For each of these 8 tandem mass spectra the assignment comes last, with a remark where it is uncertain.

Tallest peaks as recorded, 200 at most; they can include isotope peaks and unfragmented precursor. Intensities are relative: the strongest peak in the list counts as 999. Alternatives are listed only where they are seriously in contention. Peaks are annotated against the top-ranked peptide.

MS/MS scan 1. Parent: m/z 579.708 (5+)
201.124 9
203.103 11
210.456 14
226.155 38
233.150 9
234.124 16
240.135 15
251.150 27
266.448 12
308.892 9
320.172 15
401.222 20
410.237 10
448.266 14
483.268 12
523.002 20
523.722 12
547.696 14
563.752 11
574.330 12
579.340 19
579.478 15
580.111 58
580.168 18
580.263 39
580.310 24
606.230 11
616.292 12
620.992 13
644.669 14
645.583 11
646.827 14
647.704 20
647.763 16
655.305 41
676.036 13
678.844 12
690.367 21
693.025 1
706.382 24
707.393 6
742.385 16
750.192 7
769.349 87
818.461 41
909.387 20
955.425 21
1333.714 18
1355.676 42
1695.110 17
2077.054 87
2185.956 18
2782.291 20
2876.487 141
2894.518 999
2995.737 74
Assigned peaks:
mz,ion
320.172,b2
401.222,b6-NH3 2+
448.266,b3
483.268,b7 2+
655.305,y5
690.367,b5
693.025,y18 3+
706.382,b12 2+
742.385,y12 2+
769.349,y6
818.461,b6
955.425,y7
1355.676,y11
2077.054,y18
2894.518,p
Peptide: RYKNQKFGFGGKKKGSKWNTRESY
Estimated confidence: 90%
Share of listed intensity explained: 62%
Bond coverage: 10 of 23
Taxon: Homo sapiens

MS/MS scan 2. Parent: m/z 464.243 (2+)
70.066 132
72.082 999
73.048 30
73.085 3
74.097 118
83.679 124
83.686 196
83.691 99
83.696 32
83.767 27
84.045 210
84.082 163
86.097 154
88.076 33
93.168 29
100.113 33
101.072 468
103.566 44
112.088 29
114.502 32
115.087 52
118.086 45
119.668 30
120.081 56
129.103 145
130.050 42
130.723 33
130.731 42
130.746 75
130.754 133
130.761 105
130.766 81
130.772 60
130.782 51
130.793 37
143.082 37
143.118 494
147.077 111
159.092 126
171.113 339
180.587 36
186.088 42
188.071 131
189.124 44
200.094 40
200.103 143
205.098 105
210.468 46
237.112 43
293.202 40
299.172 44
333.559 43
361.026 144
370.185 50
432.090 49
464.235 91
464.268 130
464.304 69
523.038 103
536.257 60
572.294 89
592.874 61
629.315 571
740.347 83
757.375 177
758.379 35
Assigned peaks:
mz,ion
70.066,Imm-P
72.082,Imm-V
73.085,Imm-V 13C
84.045,Imm-Q-NH3
101.072,Imm-Q
112.088,Imm-R-NH3
143.118,a2
159.092,Imm-W
171.113,b2
186.088,internal QG
200.103,internal AQ
205.098,y1
299.172,b3
572.294,y4
629.315,y5
740.347,y6-NH3
757.375,y6
758.379,y6 13C
Peptide: VAQGPRNW
Estimated confidence: 95%
Share of listed intensity explained: 54%
Bond coverage: 4 of 7
Taxon: Homo sapiens

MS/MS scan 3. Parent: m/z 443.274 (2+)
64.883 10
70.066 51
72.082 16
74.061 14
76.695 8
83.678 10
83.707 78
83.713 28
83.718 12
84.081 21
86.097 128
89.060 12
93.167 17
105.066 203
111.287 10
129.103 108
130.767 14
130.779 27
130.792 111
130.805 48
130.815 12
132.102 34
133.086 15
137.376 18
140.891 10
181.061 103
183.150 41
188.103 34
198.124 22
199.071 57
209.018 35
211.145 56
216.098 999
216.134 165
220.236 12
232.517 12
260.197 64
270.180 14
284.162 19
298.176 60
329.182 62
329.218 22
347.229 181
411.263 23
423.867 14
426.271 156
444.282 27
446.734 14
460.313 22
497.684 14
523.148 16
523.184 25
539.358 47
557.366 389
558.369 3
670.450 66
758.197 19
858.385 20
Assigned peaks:
mz,ion
70.066,Imm-P
84.081,Imm-K-NH3
86.097,Imm-L/I
132.102,y1
183.150,internal IP-CO
188.103,a2
198.124,internal SK-H2O
199.071,b2-NH3
211.145,internal IP
216.098,b2
216.134,internal SK
260.197,y2
270.180,y5-H2O 2+
298.176,internal PLS
329.182,b3
329.218,y3-H2O
347.229,y3
411.263,internal IPLS
426.271,internal PLSK
460.313,y4
539.358,y5-H2O
557.366,y5
558.369,y5 13C
670.450,y6
Peptide: SQIPLSKI
Estimated confidence: 98%
Share of listed intensity explained: 71%
Bond coverage: 6 of 7
Taxon: Homo sapiens

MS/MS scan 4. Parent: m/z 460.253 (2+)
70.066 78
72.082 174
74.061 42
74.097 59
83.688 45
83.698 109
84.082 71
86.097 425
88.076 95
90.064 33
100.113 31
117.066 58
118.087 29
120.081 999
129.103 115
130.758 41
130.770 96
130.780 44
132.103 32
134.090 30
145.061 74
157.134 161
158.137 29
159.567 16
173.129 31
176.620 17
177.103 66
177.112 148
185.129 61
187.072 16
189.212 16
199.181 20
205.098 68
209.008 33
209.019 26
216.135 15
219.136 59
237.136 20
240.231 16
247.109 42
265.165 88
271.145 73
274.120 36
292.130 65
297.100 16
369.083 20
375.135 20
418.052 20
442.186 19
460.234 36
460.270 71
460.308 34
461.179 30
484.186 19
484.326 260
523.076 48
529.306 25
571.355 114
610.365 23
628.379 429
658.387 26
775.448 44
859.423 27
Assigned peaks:
mz,ion
70.066,Imm-P
72.082,Imm-V
86.097,Imm-L/I
117.066,a2
118.087,y1
120.081,Imm-F
145.061,b2
177.103,internal GF-CO
205.098,internal GF
274.120,b3-H2O
292.130,b3
484.326,y4
571.355,y5
610.365,y6-H2O
628.379,y6
775.448,y7
Peptide: SGFGSPRLV
Estimated confidence: 95%
Share of listed intensity explained: 58%
Bond coverage: 5 of 8
Taxon: Homo sapiens

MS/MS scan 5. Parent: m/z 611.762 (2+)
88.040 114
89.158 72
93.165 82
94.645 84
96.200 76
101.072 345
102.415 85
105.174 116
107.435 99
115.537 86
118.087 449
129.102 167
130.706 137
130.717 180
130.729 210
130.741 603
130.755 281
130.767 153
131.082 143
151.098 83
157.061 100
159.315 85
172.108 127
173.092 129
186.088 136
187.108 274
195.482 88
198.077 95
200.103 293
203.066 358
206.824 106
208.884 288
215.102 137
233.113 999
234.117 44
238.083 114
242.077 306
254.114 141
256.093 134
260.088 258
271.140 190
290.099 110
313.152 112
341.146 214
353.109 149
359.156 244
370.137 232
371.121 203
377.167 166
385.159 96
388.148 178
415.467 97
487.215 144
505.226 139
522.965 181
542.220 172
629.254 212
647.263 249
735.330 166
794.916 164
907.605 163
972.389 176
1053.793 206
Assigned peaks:
mz,ion
88.040,Imm-D
101.072,a1
118.087,y1
172.108,a2
200.103,b2
215.102,y2-H2O
233.113,y2
234.117,y2 13C
242.077,internal GSD-H2O
254.114,b3-NH3
260.088,internal GSD
271.140,b3
290.099,internal SSD
341.146,b4-NH3
359.156,y4-H2O
377.167,y4
388.148,internal QGSD
487.215,y5-H2O
505.226,y5
542.220,b6-H2O
629.254,b7-H2O
647.263,b7
Peptide: QAASSDSAQGSDV
Estimated confidence: 98%
Share of listed intensity explained: 45%
Bond coverage: 7 of 12
Taxon: Homo sapiens

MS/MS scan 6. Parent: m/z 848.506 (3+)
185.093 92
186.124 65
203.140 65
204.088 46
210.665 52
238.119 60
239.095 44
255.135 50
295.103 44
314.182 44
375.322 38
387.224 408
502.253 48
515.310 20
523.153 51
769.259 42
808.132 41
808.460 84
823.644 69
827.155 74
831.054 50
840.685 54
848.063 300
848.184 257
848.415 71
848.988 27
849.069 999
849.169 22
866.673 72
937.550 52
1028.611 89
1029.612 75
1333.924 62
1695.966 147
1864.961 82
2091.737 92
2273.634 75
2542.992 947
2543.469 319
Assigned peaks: no assignments
Peptide: unknown

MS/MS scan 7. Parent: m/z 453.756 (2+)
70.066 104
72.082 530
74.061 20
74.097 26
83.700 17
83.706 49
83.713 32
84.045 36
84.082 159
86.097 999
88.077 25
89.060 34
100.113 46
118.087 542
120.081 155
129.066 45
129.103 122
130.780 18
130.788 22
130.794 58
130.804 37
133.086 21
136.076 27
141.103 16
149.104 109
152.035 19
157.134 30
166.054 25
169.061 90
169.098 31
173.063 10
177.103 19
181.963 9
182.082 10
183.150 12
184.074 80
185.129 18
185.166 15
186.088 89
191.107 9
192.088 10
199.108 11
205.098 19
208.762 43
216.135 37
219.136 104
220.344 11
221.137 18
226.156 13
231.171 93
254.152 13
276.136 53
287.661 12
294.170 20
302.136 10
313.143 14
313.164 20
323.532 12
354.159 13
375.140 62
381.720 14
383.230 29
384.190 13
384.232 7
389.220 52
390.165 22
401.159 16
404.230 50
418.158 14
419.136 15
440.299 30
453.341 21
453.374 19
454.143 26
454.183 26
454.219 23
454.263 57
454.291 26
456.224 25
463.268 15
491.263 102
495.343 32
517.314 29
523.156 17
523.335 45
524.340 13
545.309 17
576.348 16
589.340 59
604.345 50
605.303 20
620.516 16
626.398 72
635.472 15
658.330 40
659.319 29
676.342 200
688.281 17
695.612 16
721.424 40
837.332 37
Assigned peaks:
mz,ion
72.082,Imm-V
84.045,Imm-Q-NH3
84.082,Imm-K-NH3
86.097,Imm-L/I
118.087,y1
120.081,Imm-F
157.134,internal AL-CO
169.061,b2-NH3
177.103,internal GF-CO
185.129,internal AL
186.088,b2
205.098,internal GF
216.135,internal SK
231.171,y2
276.136,internal GFA
384.190,b4-NH3
389.220,internal GFAL
404.230,internal KGFA
605.303,b6
658.330,b7-H2O
659.319,b7-NH3
676.342,b7
721.424,y7
Peptide: GQSKGFALV
Estimated confidence: 55%

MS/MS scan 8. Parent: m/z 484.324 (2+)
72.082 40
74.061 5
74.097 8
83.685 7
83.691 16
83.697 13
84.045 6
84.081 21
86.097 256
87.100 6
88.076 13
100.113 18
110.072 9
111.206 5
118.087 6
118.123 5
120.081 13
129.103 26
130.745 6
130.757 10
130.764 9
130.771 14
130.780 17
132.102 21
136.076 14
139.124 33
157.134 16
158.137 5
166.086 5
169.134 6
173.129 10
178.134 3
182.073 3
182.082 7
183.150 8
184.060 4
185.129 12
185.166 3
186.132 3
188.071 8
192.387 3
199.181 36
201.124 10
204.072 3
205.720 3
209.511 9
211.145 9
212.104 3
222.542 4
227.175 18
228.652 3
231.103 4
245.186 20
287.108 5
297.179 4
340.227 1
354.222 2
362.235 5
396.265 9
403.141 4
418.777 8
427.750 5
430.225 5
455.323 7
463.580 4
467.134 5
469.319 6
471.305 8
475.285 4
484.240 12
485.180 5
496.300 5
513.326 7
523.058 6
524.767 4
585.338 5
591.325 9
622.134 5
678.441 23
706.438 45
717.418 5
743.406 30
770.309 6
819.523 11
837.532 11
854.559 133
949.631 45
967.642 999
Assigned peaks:
mz,ion
86.097,Imm-L/I
87.100,Imm-L/I 13C
132.102,y1
173.129,a2
201.124,b2
227.175,y2-H2O
245.186,y2
297.179,b5-NH3 2+
362.235,b6 2+
418.777,b7 2+
455.323,y4
496.300,b4-NH3
513.326,b4
706.438,b6-NH3
819.523,b7-NH3
837.532,y7-NH3
854.559,y7
967.642,p
Peptide: ISRRPLLL
Estimated confidence: 85%
Share of listed intensity explained: 70%
Bond coverage: 5 of 7
Taxon: Homo sapiens

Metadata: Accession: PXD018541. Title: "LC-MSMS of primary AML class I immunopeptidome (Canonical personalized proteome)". The biological source of the sample is Homo sapiens. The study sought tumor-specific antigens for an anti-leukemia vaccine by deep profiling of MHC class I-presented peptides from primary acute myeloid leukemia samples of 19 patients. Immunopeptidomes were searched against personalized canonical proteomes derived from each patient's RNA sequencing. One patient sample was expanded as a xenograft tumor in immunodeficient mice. Undigested sample; no protease applied. Measured on Q Exactive HF.